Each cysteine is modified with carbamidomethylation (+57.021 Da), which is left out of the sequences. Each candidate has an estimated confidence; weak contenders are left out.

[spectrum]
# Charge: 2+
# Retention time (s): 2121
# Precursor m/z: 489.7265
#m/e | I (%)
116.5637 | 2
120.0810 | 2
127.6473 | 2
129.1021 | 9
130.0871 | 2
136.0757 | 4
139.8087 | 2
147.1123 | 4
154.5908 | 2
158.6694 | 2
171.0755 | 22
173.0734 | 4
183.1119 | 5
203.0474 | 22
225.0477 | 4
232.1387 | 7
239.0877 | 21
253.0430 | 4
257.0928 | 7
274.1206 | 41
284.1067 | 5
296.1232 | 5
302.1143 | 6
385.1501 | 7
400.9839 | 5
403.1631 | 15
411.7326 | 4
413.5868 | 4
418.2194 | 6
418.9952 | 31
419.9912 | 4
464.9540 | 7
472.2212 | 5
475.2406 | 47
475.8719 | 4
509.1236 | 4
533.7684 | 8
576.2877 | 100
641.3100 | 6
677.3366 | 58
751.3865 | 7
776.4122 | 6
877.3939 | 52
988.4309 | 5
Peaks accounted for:
576.29 → y5
677.34 → y6
475.24 → y4
274.12 → a2
203.05 → b1
403.16 → b3
385.15 → b3-H2O
232.14 → y2
302.11 → b2
776.41 → y7
418.22 → y3
284.11 → b2-H2O
Suggested sequence: [Acetyl]-CVTTGWGR
Confidence: 99%
PTMs: acetylation on the N-terminus
Calculated mass: 977.4389 Da
Mass error: -0.5 ppm
Intensity explained: 56%
Source protein: Chymotrypsin-like protease CTRL-1 (CTRL, P40313)
Position in protein: 155-162
Taxon: Homo sapiens
Neutral mass: 977.438 Da

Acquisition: Sampled organism(s): Homo sapiens. Fragmentation was done with HCD.